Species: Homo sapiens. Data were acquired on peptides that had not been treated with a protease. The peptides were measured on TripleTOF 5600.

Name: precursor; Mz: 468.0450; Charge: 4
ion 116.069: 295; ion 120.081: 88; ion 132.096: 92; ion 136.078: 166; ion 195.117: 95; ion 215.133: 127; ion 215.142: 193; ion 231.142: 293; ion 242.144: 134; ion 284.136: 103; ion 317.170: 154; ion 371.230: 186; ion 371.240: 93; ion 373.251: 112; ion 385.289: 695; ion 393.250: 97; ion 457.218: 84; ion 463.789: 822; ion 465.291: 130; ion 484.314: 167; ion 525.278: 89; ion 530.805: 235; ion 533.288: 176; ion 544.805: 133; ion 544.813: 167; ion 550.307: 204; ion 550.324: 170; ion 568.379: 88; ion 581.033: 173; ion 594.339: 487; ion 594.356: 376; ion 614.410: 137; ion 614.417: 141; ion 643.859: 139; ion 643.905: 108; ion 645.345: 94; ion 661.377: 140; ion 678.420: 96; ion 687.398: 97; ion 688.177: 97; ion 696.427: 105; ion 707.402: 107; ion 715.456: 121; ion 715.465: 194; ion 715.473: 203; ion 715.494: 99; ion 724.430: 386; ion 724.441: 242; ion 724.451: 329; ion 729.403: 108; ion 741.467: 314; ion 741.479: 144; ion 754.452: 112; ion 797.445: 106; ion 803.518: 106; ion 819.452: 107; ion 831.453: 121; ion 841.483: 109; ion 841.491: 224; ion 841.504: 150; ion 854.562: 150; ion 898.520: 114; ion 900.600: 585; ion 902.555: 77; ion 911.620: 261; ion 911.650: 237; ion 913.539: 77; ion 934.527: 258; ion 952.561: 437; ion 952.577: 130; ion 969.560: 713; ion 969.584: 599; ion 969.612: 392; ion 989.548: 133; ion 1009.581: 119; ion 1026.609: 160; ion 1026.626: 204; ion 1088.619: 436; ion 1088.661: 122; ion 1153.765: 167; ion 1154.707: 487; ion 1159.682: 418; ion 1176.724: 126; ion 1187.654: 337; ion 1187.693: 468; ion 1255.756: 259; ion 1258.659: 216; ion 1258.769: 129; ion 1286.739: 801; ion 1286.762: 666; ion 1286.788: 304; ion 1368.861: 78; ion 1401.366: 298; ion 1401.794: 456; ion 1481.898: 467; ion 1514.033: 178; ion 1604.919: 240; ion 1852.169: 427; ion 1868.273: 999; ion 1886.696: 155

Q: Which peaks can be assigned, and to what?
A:
371.24: b6++
373.25: y3+
463.79: precursor-NH3++++
484.31: y4-NH3+
581.03: y15+++
715.47: y6+
724.44: b6-NH3+
741.47: b6+
854.56: b7+
900.60: y8+
952.56: b8-NH3+
969.58: b8+
1009.58: b9-NH3+
1026.61: b9+
1154.71: b10+
1255.76: b11+
1368.86: b12+

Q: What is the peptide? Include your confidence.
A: KIRTIELDGKTIKLQI
Conf.: firm

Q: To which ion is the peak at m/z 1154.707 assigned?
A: The identity of the m/z 1154.707 peak is b10+: the first 10 residues (KIRTIELDGK), charge 1+.

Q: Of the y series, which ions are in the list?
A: y3, y6, y8 and y15.